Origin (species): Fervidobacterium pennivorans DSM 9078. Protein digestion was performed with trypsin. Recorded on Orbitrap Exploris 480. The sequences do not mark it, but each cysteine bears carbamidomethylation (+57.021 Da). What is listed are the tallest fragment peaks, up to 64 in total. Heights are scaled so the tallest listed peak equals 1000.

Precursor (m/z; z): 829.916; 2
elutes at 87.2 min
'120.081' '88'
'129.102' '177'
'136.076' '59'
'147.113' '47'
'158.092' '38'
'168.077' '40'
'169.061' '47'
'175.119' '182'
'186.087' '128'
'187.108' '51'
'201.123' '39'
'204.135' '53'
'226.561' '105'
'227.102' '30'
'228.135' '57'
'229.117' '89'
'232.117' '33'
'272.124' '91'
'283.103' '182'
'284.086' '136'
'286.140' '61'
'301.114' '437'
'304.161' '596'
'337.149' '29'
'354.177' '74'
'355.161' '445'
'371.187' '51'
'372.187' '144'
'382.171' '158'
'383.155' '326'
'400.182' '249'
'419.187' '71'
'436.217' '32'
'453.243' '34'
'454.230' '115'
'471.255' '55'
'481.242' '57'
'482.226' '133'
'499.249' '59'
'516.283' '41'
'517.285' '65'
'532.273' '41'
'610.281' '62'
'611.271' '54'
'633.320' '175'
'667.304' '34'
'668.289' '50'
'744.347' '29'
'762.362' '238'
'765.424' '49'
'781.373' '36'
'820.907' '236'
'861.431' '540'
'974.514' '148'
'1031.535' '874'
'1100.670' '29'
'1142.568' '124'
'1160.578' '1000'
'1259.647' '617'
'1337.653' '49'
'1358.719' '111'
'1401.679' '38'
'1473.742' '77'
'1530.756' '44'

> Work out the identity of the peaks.
- y1 +R, 175.119
- y2 +E, 304.161
- y3 +D, 419.187
- y4 +I, 532.273
- y5 +T, 633.320
- y6 +E, 762.362
- y7 +V, 861.431
- y8 +I, 974.514
- y9 +G, 1031.535
- y10 +E, 1160.578
- y11 +V, 1259.647
- y12 +V, 1358.719
- y13 +D, 1473.742
- y14 +G, 1530.756
- b2 +QG, 186.087
- b3 +D, 301.114
- b4 +V, 400.182
- b5 +V, 499.249
- y6-H2O, 744.347
- y10-H2O, 1142.568
- b2-H2O, 168.077
- b2-NH3, 169.061
- b3-H2O, 283.103
- b3-NH3, 284.086
- b4-H2O, 382.171
- b4-NH3, 383.155
- b5-H2O, 481.242
- b5-NH3, 482.226
- b6-H2O, 610.281
- b6-NH3, 611.271
- b7-H2O, 667.304
- b7-NH3, 668.289
- b8-NH3, 781.373
- b13-H2O, 1337.653
- a2, 158.092
- a4, 372.187
- a5, 471.255
- prec-H2O²⁺, 820.907
- int. VE-CO, 201.123
- int. VE, 229.117
- int. GDV, 272.124
- int. VEG, 286.140

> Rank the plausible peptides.
QGDVVEGIVETIDER - 0.99